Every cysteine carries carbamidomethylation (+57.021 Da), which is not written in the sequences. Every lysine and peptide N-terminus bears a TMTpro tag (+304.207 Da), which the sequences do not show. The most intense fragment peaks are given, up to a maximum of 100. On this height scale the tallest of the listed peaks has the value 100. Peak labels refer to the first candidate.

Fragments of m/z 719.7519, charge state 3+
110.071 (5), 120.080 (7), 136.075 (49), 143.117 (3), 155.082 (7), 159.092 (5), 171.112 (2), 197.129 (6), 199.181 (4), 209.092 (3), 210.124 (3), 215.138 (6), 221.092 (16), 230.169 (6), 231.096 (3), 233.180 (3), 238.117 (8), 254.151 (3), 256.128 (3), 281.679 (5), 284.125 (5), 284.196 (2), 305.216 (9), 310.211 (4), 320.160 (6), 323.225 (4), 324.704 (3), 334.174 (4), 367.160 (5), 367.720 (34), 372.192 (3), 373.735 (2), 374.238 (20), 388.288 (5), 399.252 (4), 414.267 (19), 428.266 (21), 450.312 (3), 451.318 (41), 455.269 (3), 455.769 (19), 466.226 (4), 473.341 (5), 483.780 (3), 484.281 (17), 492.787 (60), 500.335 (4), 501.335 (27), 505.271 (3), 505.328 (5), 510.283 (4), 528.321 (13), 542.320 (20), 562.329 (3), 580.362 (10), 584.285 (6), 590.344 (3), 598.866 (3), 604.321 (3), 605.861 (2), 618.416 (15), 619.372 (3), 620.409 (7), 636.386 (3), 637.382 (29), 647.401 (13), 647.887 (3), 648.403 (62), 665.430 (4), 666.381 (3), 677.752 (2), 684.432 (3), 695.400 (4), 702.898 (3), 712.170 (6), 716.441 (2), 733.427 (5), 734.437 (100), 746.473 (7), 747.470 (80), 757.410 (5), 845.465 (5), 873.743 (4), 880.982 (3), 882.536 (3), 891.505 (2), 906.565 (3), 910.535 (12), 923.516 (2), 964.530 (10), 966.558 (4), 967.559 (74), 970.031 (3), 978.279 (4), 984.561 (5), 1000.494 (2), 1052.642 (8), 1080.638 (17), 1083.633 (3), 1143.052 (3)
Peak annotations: 120.08: Imm-F; 136.08: Imm-Y; 143.12: int(GL-CO); 155.08: int(PG); 171.11: int(GL); 197.13: int(LT-H2O); 215.14: int(LT); 221.09: int(YG); 231.10: int(TE); 281.68: y2-H2O^2; 284.13: int(EPG); 284.20: int(GLL); 305.22: intact tag; 320.16: int(VYG); 334.17: int(YGL); 367.72: y4^2; 451.32: y1; 473.34: a2; 501.34: b2; 580.36: y2; 619.37: y3-H2O; 620.41: a3; 637.38: y3; 648.40: b3; 734.44: y4; 747.47: b4; 845.47: y5-H2O; 882.54: a5; 910.54: b5; 964.53: y6; 967.56: b6; 1052.64: a7; 1080.64: b7
Candidate peptides:
#1 PVFVYGLLTEPGEK 99%
Elemental formula: C90[13C]14H163N17[15N]4O27
Calculated mass: 2156.2378 Da
Intensity explained: 61%
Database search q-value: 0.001
Organism: Homo sapiens
Precursor neutral mass: 2156.234 Da
Residues the ladder does not order: P1-V2, T9-E10

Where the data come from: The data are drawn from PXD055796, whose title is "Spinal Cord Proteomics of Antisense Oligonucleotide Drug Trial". Material from Homo sapiens was analysed. The sample: run type: fraction series; material: spinal cord tissue; extract: high-pH reversed-phase peptide fraction; fraction: 25. Digestion: trypsin. Acquisition details: instrument Orbitrap Astral, fragmentation HCD.